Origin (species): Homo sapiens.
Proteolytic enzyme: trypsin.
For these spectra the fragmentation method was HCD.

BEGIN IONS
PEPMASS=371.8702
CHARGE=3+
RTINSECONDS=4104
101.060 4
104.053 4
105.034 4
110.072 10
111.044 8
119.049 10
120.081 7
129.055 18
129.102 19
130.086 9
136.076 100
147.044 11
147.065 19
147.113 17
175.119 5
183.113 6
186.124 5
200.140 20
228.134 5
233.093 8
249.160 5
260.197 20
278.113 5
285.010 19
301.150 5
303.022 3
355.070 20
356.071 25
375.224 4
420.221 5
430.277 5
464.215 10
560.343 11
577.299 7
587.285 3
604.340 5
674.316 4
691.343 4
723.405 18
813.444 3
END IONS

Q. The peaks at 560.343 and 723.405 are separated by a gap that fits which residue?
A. The difference is 163.062, which corresponds to tyrosine (Y), residue mass 163.063.

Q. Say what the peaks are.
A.
147.113 y1
260.197 y2
375.224 y3
560.343 y5
723.405 y6
278.113 b2
129.102 y1-H2O
130.086 y1-NH3
301.150 internal GKD
464.215 internal YGKD
136.076 imm Y

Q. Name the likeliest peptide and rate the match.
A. YNLYGKDIK, probability 99%